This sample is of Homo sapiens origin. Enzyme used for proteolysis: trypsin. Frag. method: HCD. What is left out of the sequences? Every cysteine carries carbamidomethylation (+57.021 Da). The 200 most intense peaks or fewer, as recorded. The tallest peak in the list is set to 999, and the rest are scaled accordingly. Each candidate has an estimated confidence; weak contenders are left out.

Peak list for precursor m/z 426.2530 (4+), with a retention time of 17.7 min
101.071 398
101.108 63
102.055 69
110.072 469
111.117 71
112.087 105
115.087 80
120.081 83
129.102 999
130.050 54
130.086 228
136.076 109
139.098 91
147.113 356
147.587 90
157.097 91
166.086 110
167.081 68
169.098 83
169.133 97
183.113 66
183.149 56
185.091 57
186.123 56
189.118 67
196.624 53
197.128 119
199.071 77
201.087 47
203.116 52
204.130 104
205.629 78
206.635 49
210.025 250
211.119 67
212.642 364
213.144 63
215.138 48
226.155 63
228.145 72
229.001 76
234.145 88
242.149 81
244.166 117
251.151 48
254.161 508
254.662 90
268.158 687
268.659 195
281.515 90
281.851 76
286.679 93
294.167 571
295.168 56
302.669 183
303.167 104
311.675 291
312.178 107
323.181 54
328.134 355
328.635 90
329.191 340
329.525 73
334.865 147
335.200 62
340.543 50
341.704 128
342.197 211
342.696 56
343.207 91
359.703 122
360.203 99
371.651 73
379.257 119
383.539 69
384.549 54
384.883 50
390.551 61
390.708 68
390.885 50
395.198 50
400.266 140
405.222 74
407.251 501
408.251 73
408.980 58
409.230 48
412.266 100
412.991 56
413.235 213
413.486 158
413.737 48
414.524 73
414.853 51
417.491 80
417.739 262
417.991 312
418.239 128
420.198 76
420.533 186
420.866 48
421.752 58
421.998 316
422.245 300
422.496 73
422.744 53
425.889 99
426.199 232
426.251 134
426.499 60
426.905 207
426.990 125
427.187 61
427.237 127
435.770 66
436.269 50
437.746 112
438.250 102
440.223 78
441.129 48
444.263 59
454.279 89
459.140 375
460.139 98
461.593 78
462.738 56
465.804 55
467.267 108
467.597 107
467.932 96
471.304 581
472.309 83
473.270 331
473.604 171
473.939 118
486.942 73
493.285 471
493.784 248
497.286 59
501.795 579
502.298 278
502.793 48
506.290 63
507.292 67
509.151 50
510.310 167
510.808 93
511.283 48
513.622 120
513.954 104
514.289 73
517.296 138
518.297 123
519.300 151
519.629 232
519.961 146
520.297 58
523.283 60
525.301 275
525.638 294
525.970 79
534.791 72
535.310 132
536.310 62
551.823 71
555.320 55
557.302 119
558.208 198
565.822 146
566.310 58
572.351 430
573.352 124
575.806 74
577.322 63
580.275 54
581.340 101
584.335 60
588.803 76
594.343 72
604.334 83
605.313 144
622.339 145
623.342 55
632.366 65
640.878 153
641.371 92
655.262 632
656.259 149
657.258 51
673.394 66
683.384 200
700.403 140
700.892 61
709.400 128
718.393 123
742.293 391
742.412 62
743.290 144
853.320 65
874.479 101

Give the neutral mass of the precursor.
M = (m/z − 1.00728) × 4 = 1700.983 Da.

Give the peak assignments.
147.113 is y1 +K, 244.166 is y2 +P, 400.266 is y3 +R, 471.304 is y4 +A, 572.351 is y5 +T, 286.679 is y5(2+), 700.403 is y6 +Q, 234.145 is y6(3+), 506.290 is y9(2+) +PVN[Deamidated], 584.335 is y10(2+) +R, 640.878 is y11(2+) +L, 709.400 is y12(2+) +H, 473.270 is y12(3+), 525.301 is y14(3+) +GV, 186.123 is b2 +KG, 422.245 is b4 +VH, 501.795 is b9(2+), 334.865 is b9(3+), 565.822 is b10(2+) +Q, 486.942 is b13(3+) +TAR, 519.300 is b14(3+) +P, 129.102 is y1-H2O, 130.086 is y1-NH3, 226.155 is y2-H2O, 454.279 is y4-NH3, 555.320 is y5-NH3, 683.384 is y6-NH3, 341.704 is y6-H2O(2+), 342.197 is y6-NH3(2+), 497.286 is y9-H2O(2+), 632.366 is y11-NH3(2+), 700.892 is y12-NH3(2+), 169.098 is b2-NH3, 405.222 is b4-NH3, 203.116 is b4-NH3(2+), 435.770 is b8-NH3(2+), 493.285 is b9-NH3(2+), 557.302 is b10-NH3(2+), 101.108 is a1, 421.752 is prec-H2O(4+), 421.998 is prec-NH3(4+), 426.251 is prec(4+), 329.191 is int(TAR), 407.251 is int(HLR), 101.071 is immonium Q, 110.072 is immonium H, 112.087 is immonium R-NH3, 335.200 is b9(3+) M+1, 342.696 is y6-NH3(2+) M+1, 408.251 is int(HLR) M+1, 426.499 is prec(4+) M+1, 436.269 is b8-NH3(2+) M+1, 472.309 is y4 M+1, 473.604 is y12(3+) M+1, 473.939 is y12(3+) M+2, 493.784 is b9-NH3(2+) M+1, 502.298 is b9(2+) M+1, 525.638 is y14(3+) M+1, 525.970 is y14(3+) M+2, 573.352 is y5 M+1

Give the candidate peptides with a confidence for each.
{"KGVHLRPVN[Deamidated]QTARPK": "90%"}

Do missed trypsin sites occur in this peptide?
1; cleavage was missed after K1.

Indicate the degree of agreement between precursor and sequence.
Theory gives m/z 426.2522; the error is then +1.8 ppm.

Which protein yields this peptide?
Shootin-1 (SHTN1, A0MZ66), residues 419 to 433.

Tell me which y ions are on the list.
y1, y2, y3, y4, y5, y6, y9, y10, y11, y12 and y14.